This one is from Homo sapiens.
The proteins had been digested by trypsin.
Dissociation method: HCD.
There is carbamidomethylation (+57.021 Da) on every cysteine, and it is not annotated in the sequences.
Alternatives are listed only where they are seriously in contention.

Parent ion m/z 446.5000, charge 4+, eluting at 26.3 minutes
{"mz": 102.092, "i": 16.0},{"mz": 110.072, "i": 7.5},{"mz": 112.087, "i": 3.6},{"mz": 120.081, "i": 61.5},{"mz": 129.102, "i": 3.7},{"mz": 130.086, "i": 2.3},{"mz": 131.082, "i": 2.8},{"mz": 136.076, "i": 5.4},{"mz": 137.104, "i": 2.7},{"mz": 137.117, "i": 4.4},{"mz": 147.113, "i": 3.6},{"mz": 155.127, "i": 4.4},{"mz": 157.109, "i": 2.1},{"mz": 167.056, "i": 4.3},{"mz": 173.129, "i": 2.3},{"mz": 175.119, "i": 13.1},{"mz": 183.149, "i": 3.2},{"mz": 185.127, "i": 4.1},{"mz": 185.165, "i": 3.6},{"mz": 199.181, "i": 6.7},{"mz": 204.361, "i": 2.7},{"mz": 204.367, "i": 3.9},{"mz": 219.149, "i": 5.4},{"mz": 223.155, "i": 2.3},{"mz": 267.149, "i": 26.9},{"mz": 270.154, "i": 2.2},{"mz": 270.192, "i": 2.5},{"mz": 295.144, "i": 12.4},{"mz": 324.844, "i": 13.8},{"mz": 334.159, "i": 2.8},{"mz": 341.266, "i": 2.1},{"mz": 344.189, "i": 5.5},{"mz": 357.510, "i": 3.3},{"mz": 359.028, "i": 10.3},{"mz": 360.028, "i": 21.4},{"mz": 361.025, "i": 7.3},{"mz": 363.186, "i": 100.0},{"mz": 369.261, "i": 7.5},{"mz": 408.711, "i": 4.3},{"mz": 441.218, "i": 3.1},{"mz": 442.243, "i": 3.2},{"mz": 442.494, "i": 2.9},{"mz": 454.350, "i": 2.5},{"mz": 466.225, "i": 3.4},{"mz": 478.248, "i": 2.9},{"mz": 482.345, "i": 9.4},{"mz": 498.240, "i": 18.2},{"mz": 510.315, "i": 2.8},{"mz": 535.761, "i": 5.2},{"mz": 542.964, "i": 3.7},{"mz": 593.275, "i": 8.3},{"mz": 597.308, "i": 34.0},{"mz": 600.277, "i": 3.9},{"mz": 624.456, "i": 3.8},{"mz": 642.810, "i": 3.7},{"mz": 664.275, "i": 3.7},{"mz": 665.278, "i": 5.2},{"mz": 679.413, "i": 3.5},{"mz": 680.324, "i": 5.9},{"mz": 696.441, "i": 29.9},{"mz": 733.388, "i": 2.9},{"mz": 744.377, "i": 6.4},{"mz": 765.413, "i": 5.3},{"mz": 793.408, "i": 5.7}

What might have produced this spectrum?
RIVLVDDRECPVRR
Posterior probability: 99%

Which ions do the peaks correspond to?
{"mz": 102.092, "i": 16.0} unknown,{"mz": 110.072, "i": 7.5} unknown,{"mz": 112.087, "i": 3.6} imm(R-NH3),{"mz": 120.081, "i": 61.5} unknown,{"mz": 129.102, "i": 3.7} unknown,{"mz": 130.086, "i": 2.3} unknown,{"mz": 131.082, "i": 2.8} unknown,{"mz": 136.076, "i": 5.4} unknown,{"mz": 137.104, "i": 2.7} unknown,{"mz": 137.117, "i": 4.4} unknown,{"mz": 147.113, "i": 3.6} unknown,{"mz": 155.127, "i": 4.4} unknown,{"mz": 157.109, "i": 2.1} y1-H2O,{"mz": 167.056, "i": 4.3} unknown,{"mz": 173.129, "i": 2.3} unknown,{"mz": 175.119, "i": 13.1} y1,{"mz": 183.149, "i": 3.2} unknown,{"mz": 185.127, "i": 4.1} unknown,{"mz": 185.165, "i": 3.6} unknown,{"mz": 199.181, "i": 6.7} unknown,{"mz": 204.361, "i": 2.7} unknown,{"mz": 204.367, "i": 3.9} unknown,{"mz": 219.149, "i": 5.4} unknown,{"mz": 223.155, "i": 2.3} unknown,{"mz": 267.149, "i": 26.9} unknown,{"mz": 270.154, "i": 2.2} unknown,{"mz": 270.192, "i": 2.5} b2,{"mz": 295.144, "i": 12.4} unknown,{"mz": 324.844, "i": 13.8} y7^3+,{"mz": 334.159, "i": 2.8} unknown,{"mz": 341.266, "i": 2.1} a3,{"mz": 344.189, "i": 5.5} y5^2+,{"mz": 357.510, "i": 3.3} unknown,{"mz": 359.028, "i": 10.3} unknown,{"mz": 360.028, "i": 21.4} unknown,{"mz": 361.025, "i": 7.3} unknown,{"mz": 363.186, "i": 100.0} y8^3+,{"mz": 369.261, "i": 7.5} b3,{"mz": 408.711, "i": 4.3} y6^2+,{"mz": 441.218, "i": 3.1} unknown,{"mz": 442.243, "i": 3.2} precursor-NH3^4+,{"mz": 442.494, "i": 2.9} precursor-NH3^4+ iso1,{"mz": 454.350, "i": 2.5} a4,{"mz": 466.225, "i": 3.4} unknown,{"mz": 478.248, "i": 2.9} y7-NH3^2+,{"mz": 482.345, "i": 9.4} b4,{"mz": 498.240, "i": 18.2} unknown,{"mz": 510.315, "i": 2.8} y4-NH3,{"mz": 535.761, "i": 5.2} y8-NH3^2+,{"mz": 542.964, "i": 3.7} y13^3+,{"mz": 593.275, "i": 8.3} y9-NH3^2+,{"mz": 597.308, "i": 34.0} unknown,{"mz": 600.277, "i": 3.9} unknown,{"mz": 624.456, "i": 3.8} unknown,{"mz": 642.810, "i": 3.7} y10-NH3^2+,{"mz": 664.275, "i": 3.7} unknown,{"mz": 665.278, "i": 5.2} unknown,{"mz": 679.413, "i": 3.5} b6-NH3,{"mz": 680.324, "i": 5.9} unknown,{"mz": 696.441, "i": 29.9} b6,{"mz": 733.388, "i": 2.9} unknown,{"mz": 744.377, "i": 6.4} unknown,{"mz": 765.413, "i": 5.3} unknown,{"mz": 793.408, "i": 5.7} unknown

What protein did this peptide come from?
Phosphoribosylformylglycinamidine synthase (PFAS, O15067), residues 597 to 610.